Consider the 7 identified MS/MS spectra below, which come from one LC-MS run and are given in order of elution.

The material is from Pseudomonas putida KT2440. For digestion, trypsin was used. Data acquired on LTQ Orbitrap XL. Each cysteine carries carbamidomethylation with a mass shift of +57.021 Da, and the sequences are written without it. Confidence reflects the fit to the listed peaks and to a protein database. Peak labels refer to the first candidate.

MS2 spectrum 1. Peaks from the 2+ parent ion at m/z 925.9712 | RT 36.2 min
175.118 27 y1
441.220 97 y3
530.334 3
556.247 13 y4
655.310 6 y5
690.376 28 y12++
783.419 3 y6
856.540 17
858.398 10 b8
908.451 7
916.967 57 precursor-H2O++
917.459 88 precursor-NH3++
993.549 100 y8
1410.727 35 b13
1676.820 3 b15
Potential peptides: {"LNEDSNGKPLKVDHER": "90%"}

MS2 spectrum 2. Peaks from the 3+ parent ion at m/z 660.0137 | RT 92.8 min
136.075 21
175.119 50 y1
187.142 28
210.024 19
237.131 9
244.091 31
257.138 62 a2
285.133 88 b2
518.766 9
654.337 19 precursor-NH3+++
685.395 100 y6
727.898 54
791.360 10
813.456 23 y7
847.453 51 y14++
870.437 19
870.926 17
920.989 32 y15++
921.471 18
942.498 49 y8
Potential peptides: {"HFMLKEIHEQPSVVQR": "90%"}

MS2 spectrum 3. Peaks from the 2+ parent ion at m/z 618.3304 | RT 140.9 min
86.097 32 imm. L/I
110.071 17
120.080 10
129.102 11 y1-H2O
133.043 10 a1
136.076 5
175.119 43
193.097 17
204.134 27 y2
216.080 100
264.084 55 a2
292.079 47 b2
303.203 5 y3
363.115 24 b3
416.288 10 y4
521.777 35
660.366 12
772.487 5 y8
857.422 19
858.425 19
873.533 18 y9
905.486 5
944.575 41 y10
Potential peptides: {"CMATSVAVLVGK": "99%"}

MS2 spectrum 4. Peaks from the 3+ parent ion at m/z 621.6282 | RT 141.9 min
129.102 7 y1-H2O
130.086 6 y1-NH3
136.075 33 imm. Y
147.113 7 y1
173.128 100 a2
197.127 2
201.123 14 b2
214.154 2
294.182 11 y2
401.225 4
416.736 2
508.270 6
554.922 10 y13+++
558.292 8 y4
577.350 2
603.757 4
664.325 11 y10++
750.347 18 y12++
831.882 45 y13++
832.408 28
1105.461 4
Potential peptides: {"SLYGDHDRFVDTYFK": "90%"}

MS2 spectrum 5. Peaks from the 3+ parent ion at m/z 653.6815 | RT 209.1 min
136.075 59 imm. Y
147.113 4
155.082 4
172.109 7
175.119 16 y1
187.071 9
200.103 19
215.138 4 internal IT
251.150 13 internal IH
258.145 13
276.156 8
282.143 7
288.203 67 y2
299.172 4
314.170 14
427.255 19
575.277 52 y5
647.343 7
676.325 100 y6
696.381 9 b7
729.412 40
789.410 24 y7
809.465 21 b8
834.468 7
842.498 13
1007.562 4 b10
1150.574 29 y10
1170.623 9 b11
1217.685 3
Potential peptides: {"AGFGLIHLPTYITGDDLR": "90%"}

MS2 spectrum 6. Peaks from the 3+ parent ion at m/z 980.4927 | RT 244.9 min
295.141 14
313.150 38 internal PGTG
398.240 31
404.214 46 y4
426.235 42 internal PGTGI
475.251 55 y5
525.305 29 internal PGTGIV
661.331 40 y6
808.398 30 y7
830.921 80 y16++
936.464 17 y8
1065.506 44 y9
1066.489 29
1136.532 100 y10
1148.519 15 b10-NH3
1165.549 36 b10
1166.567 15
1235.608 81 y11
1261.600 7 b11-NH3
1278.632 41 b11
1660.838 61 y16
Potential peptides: {"VLYDFVNNEAIPGTGIVAEQFWAGAEK selected as M+1": "90%"}

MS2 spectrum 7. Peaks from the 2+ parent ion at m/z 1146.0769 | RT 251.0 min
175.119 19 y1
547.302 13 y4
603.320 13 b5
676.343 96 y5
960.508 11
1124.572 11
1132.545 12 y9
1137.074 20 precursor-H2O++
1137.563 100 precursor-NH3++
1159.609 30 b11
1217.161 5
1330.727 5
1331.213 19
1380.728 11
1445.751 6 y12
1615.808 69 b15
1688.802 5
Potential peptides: {"RFGLEGGESLIPMLDEMIQR": "90%"}